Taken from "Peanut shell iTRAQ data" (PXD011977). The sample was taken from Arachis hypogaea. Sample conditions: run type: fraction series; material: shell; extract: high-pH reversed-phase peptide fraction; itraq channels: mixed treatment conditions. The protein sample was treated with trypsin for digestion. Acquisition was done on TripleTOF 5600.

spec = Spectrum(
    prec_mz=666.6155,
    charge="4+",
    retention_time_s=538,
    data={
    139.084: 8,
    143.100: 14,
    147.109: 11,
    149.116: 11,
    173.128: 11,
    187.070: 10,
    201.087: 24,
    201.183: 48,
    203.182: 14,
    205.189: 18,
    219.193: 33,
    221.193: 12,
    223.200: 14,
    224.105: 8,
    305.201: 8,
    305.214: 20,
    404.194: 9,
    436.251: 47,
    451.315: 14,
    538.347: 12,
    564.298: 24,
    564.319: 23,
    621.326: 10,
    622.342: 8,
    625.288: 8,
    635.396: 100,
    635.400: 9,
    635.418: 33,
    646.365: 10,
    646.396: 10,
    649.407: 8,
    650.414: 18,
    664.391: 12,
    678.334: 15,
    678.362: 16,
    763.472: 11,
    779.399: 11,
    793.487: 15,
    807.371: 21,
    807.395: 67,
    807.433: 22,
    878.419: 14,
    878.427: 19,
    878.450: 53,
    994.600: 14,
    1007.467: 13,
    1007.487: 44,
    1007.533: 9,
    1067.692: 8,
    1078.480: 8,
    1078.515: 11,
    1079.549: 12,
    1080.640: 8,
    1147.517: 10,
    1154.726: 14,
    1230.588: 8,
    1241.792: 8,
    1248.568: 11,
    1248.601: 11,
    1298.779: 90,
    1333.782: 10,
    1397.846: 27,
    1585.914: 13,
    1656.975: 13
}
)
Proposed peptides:
* (itraq8)-MQGGEAEASTVGSSK(itraq8)PSK(itraq8) - 0.99
Modifications: an iTRAQ 8-plex tag on the N-terminus, an iTRAQ 8-plex tag on K15 and an iTRAQ 8-plex tag on K18 | Calculated mass: 2662.4364 Da | Mass error: -1.3 ppm | Intensity explained: 43% | Bond coverage: 16 of 17 | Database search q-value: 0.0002 | Order taken from the database: S9-T10
Ions assigned: whole tag at 305.214; b1 at 436.251; y1 at 451.315; y2 at 538.347; b2 at 564.319; b3 at 621.326; y3 at 635.400; int(GSSK(itraq8)) at 664.391; b4 at 678.362; a5 at 779.399; y10 2+ at 793.487; b5 at 807.395; b6 at 878.427; b7 at 1007.487; y4 at 1067.692; b8 at 1078.515; b9-H2O at 1147.517; y5 at 1154.726; y6 at 1241.792; b10-H2O at 1248.568; y7 at 1298.779; y8 at 1397.846; y10 at 1585.914; y11 at 1656.975